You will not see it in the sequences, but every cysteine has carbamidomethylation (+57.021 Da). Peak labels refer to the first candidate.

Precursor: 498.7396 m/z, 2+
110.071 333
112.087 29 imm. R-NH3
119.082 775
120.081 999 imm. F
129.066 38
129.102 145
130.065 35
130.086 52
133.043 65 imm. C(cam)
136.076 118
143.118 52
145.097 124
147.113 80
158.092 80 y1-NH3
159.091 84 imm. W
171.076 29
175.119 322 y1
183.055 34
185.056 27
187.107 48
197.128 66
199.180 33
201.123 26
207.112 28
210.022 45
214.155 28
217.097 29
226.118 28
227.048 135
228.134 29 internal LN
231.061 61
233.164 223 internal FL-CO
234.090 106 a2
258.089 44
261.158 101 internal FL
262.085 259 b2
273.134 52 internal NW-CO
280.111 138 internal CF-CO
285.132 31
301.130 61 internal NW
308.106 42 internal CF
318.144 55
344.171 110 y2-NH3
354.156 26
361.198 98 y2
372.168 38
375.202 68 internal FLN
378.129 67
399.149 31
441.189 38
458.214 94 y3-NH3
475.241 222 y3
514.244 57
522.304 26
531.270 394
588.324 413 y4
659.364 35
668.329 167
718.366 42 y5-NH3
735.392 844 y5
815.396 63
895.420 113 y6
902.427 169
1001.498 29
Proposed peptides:
1. TCFLNWR [very high]
Modifications: only the fixed ones | Calculated monoisotopic mass: 995.4647 Da | Matched intensity: 56% | Residues the ladder does not order: none

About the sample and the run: The study covers Spodoptera frugiperda and Trichoplusia ni. Proteins were subjected to digestion with trypsin. These are deconvoluted peaks, so an ion of higher charge, the precursor included, can appear at its 1+ m/z.